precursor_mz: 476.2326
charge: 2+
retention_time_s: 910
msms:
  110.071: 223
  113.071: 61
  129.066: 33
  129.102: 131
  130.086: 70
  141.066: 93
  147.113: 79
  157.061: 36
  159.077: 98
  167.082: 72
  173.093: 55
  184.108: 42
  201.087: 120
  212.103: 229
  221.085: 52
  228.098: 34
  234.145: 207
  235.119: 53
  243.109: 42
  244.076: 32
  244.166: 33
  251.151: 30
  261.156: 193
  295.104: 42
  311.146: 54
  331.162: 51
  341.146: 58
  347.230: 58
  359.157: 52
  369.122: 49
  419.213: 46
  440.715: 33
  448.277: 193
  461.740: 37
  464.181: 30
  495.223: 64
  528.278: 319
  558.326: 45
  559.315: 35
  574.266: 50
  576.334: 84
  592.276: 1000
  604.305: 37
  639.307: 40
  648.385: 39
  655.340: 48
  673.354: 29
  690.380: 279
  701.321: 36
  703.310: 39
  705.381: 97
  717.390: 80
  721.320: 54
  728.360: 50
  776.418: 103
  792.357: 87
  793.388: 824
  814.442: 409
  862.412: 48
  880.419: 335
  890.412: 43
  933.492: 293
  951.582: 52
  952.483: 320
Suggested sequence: ASCNQTLSK
Chance of being right: 99%
Modified residues: none | Formula: C37H66N12O15S | Monoisotopic mass: 950.4491 Da | Error: +1.6 ppm | Bond coverage: 8 of 8 | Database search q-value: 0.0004 | Protein: Protrudin (ZFYVE27, Q5T4F4) | Taxon: Homo sapiens | Order taken from the database: none
Marked peaks:
y1-H2O: 129.102
y1-NH3: 130.086
b2-H2O: 141.066
y1: 147.113
b2: 159.077
y2: 234.145
b3-H2O: 244.076
y3: 347.230
y8++: 440.715
y4: 448.277
y5-H2O: 558.326
y5-NH3: 559.315
y5: 576.334
y6-NH3: 673.354
y6: 690.380
y7: 793.388
y8-H2O: 862.412
y8: 880.419

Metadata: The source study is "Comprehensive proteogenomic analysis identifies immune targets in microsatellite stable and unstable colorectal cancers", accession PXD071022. Derived from Homo sapiens. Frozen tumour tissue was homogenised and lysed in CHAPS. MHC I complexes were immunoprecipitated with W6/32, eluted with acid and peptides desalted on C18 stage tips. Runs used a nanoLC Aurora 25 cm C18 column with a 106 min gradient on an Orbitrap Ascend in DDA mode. Prep note: protease digestion skipped. MS instrument: Orbitrap Ascend.